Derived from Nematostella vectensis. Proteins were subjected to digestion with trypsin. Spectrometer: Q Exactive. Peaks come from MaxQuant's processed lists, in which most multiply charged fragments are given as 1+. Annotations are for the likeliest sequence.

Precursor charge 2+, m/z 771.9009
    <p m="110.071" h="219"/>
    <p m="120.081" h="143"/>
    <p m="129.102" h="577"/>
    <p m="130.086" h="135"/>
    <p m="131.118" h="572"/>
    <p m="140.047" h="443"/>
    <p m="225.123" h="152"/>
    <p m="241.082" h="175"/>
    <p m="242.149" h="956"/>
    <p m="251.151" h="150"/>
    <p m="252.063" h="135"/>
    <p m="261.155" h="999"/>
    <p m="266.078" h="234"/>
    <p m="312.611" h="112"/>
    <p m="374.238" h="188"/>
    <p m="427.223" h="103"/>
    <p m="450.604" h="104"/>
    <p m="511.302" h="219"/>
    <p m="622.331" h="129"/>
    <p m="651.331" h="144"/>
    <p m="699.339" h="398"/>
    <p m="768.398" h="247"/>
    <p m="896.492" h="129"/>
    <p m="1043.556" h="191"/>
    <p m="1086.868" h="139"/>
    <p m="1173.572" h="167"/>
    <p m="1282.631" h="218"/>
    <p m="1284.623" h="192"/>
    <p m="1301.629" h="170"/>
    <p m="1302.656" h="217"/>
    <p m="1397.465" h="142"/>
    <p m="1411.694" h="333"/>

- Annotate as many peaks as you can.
  y2 at 261.155, b2 at 242.149, y1-H2O at 129.102, y11-H2O at 1411.694, y6 at 768.398, imm(H) at 110.071, y4 at 511.302, b10 at 1282.631, y10-NH3 at 1284.623, y8 at 1043.556, y3 at 374.238, y10 at 1301.629, b2-NH3 at 225.123, int(HL) at 251.151, y10^2 at 651.331, imm(F) at 120.081, y1-NH3 at 130.086, y7 at 896.492, y5-NH3 at 622.331

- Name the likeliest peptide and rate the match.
  1) LQEEFKEQHLNK, near certain, 99%